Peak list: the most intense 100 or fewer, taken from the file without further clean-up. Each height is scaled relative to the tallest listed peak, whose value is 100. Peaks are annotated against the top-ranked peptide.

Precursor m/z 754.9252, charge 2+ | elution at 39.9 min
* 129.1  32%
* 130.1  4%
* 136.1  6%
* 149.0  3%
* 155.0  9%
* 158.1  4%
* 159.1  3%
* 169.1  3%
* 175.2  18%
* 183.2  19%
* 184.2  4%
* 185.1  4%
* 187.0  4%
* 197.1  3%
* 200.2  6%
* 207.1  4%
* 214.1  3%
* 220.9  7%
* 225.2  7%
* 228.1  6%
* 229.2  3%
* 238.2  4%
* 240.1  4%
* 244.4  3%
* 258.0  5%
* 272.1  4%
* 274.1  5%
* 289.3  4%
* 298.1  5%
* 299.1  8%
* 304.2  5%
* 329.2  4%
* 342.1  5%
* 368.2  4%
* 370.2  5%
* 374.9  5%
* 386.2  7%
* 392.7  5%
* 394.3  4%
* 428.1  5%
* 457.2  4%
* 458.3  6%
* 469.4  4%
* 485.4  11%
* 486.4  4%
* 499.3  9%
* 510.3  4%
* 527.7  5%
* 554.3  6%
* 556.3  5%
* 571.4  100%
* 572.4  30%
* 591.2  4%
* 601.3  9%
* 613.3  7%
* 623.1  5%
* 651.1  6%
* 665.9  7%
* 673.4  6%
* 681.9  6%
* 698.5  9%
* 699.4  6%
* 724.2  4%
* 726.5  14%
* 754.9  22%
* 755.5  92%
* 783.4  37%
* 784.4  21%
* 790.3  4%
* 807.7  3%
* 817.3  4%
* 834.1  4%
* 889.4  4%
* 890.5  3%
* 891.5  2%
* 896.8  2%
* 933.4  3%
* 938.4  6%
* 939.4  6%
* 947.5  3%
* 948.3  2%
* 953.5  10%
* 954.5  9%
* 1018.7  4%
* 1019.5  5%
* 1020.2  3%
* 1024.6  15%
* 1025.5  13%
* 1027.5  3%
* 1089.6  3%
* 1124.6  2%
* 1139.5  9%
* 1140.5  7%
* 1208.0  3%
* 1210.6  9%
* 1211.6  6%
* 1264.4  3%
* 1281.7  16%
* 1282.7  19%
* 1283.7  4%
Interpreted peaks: y1 +R at 175.2, y2 +V at 274.1, y5 +PTV at 571.4, y7 +PD at 783.4, y9 +GI at 953.5, y10 +A at 1024.6, y11 +D at 1139.5, y12 +A at 1210.6, y13 +A at 1281.7, b2 +KV at 228.1, b3 +A at 299.1, b4 +A at 370.2, b5 +D at 485.4, b6 +A at 556.3, b7 +G at 613.3, b8 +I at 726.5, b10 +PD at 938.4, y1-NH3 at 158.1, a2 at 200.2, a8 at 698.5, b5 isotope at 486.4, y5 isotope at 572.4, y7 isotope at 784.4, y11 isotope at 1140.5, y12 isotope at 1211.6
Proposed peptides:
  KVAADAGIPDPTVVR (confidence 99%)
Modifications: none
Monoisotopic mass: 1507.8358 Da
Precursor mass error: +0.0 ppm
Source protein: 6,7-dimethyl-8-ribityllumazine synthase (ribH, I7FD83)
Residues the ladder does not order: K1-V2, P9-D10, P11-V13

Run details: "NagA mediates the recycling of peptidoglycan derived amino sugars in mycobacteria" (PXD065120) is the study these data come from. The sample under study is from Mycolicibacterium smegmatis. Recorded for this sample: material: whole cells; medium: Middlebrook 7H9; time: mid-exponential phase (OD600 0.8); genotype: nagA deletion mutant. The protease used was trypsin. The mass spectrometer was Orbitrap Fusion. Fragments were measured at unit resolution, so match them within 0.5 m/z.